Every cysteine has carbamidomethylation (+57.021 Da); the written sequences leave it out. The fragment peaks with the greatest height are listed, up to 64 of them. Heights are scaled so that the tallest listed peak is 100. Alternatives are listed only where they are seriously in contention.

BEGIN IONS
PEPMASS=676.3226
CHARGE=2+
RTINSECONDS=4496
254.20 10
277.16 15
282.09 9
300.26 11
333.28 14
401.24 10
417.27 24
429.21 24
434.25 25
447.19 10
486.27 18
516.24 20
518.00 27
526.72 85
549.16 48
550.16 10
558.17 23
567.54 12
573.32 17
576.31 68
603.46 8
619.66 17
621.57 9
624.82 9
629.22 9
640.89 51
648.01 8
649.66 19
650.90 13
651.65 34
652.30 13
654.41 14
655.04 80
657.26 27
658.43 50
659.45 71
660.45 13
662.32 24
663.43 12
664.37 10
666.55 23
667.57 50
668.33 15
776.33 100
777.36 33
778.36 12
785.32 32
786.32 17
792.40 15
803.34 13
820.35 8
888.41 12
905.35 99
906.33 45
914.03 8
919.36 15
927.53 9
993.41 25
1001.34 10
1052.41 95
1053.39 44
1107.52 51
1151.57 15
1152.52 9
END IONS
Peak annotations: y3 at 333.28 | y4 at 434.25 | y5 at 549.16 | y6 at 662.32 | y7 at 776.33 | y8 at 905.35 | y9 at 1052.41 | y9 2+ at 526.72 | y10 at 1151.57 | b3 at 300.26 | b4 at 447.19 | b7 at 803.34 | b3-H2O at 282.09 | b4-H2O at 429.21 | b5-H2O at 558.17 | b7-H2O at 785.32 | b9-H2O at 1001.34 | b5 or y10 2+ at 576.31 | p-H2O 2+ at 667.57 | y5 M+1 at 550.16 | y6 M+1 at 663.43 | y7 M+1 at 777.36 | y8 M+1 at 906.33 | y9 M+1 at 1053.39 | y10 M+1 at 1152.52
First choice: EAVFENLDTGEK
Reliability: 99%
Competing matches: none
Mods: none | Formula: C58H90N14O23 | Calculated mass: 1350.6303 Da | Mass error: +0.2 ppm | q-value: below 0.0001 | Observed mass: 1350.631 Da | Residues whose order the peaks leave open: E1-A2, G10-K12

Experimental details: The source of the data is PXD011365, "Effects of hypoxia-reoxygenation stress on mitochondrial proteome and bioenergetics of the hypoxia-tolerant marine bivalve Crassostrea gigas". The sample is from Magallana gigas. Experimental condition: material: gill mitochondria; extract: phosphoprotein-enriched mitochondrial proteins. The digest was prepared with trypsin. Frag. method: CID. Fragment masses are of low resolution, good to about 0.5 m/z.